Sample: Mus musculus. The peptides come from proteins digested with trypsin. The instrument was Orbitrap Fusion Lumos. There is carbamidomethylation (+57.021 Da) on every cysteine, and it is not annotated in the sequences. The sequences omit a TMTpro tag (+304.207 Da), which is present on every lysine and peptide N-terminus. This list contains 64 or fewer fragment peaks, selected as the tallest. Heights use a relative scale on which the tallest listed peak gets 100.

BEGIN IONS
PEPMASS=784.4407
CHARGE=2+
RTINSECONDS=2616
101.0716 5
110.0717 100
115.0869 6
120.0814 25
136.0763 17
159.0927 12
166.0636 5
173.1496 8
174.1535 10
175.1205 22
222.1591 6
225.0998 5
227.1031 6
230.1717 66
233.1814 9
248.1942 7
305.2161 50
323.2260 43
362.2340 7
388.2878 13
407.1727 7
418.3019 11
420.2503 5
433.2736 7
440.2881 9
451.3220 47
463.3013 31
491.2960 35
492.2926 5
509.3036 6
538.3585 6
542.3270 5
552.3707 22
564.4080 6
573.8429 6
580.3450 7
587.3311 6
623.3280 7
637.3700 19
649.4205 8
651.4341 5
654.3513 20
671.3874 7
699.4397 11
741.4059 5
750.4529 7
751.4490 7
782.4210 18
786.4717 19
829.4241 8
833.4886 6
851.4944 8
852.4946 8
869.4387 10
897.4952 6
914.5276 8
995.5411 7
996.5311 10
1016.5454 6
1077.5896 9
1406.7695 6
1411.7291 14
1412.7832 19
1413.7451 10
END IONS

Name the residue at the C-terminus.
Residue: lysine (K).

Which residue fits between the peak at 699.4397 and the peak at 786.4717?
Spacing 87.0320 -> serine (S), residue mass 87.0320.

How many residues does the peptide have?
The peptide is 7 residues long.

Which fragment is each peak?
* 101.0716 = imm(Q)
* 120.0814 = imm(F)
* 136.0763 = imm(Y)
* 159.0927 = imm(W)
* 305.2161 = intact tag
* 451.3220 = y1
* 463.3013 = a1
* 491.2960 = b1
* 552.3707 = y2
* 699.4397 = y3
* 782.4210 = b3
* 786.4717 = y4
* 897.4952 = y5-NH3
* 914.5276 = y5
* 1077.5896 = y6

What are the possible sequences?
  WYQSFTK (very likely)

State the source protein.
Large ribosomal subunit protein mL65 (Mrps30, Q9D0G0), residues 105 to 111.

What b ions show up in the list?
b1 and b3.

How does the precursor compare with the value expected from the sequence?
The m/z calculates to 784.4419, so the error is -1.5 ppm.

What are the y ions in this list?
y1, y2, y3, y4, y5 and y6.